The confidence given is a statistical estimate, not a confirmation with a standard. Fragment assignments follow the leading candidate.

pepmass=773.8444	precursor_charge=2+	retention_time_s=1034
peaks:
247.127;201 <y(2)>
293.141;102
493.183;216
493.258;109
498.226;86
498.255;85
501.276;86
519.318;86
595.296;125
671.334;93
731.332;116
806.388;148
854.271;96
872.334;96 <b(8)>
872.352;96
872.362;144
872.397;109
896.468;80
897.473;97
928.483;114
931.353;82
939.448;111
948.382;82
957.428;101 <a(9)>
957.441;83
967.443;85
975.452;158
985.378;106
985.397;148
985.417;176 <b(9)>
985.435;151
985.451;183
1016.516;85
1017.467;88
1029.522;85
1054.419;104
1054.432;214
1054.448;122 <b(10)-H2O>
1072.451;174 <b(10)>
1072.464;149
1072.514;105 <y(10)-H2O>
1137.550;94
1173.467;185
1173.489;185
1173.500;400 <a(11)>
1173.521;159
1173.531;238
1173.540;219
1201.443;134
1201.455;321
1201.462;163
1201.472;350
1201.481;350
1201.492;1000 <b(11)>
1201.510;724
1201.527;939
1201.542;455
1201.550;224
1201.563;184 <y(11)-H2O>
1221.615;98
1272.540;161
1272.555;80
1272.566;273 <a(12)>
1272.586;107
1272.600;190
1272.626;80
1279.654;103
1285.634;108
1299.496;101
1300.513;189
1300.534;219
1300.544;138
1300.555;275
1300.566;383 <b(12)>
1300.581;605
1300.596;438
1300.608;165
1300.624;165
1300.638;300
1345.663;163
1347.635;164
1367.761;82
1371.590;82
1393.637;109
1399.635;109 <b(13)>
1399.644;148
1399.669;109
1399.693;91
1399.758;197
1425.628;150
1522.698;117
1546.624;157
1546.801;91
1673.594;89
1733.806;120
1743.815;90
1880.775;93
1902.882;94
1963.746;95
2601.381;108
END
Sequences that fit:
- [Gln->pyro-Glu]-QDTEDRSGLSEVVE: 90%
Formula: C62H99N17O29; Theoretical neutral mass: 1545.6795 Da; Mass error: -3.4 ppm

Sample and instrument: The material is from Homo sapiens. Recorded for this sample: run type: fraction series; strain: IHW09090; material: HLA-homozygous B lymphoblastoid cells; medium: RPMI with 15% fetal bovine serum and sodium pyruvate; extract: HLA-DQ-bound peptides (SPVL3 antibody affinity eluate); fraction: RP-HPLC fraction 19. Digestion: none; peptides measured without protease treatment. The experiment used TripleTOF 5600 as its mass spectrometer.